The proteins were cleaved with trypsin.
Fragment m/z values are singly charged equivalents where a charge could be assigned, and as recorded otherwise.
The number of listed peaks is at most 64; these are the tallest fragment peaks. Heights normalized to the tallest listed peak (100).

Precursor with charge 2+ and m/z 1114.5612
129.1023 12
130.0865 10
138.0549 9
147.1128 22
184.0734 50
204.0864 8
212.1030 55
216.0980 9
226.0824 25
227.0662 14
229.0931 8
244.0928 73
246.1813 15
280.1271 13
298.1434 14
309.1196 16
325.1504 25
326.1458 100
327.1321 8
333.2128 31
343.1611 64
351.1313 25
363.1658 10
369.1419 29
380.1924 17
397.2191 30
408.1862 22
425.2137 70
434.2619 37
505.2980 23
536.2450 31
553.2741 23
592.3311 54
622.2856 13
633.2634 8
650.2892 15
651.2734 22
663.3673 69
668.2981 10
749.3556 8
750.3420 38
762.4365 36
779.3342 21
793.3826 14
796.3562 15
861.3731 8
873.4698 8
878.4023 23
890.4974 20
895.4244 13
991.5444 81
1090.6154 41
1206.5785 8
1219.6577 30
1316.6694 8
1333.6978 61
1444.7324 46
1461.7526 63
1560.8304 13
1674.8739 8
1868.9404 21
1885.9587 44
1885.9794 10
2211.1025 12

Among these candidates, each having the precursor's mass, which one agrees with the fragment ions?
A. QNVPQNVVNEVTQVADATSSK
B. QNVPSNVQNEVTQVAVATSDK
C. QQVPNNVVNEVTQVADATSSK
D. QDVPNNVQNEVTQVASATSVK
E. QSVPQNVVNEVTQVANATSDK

QDVPNNVQNEVTQVASATSVK, option D. The number of matched b and y ions is 1 for A, 1 for B, 1 for C, 21 for D and 2 for E.

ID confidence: very strong
Interpreted peaks: 129.1023 y1-H2O, 130.0865 y1-NH3, 147.1128 y1, 212.1030 internal PN, 216.0980 a2, 226.0824 b2-H2O, 227.0662 b2-NH3, 229.0931 internal NN, 244.0928 b2, 246.1813 y2, 325.1504 b3-H2O, 326.1458 internal PNN, 333.2128 y3, 343.1611 b3, 425.2137 internal VPNN, 434.2619 y4, 505.2980 y5, 536.2450 b5-H2O, 553.2741 internal PNNVQ, 592.3311 y6, 650.2892 b6-H2O, 651.2734 b6-NH3, 663.3673 y7, 668.2981 b6, 749.3556 b7-H2O, 750.3420 b7-NH3, 762.4365 y8, 873.4698 y9-NH3, 878.4023 b8-NH3, 890.4974 y9, 895.4244 b8, 991.5444 y10, 1090.6154 y11, 1219.6577 y12, 1316.6694 y13-NH3, 1333.6978 y13, 1444.7324 y14-NH3, 1461.7526 y14, 1560.8304 y15, 1674.8739 y16, 1868.9404 y18-NH3, 1885.9587 y18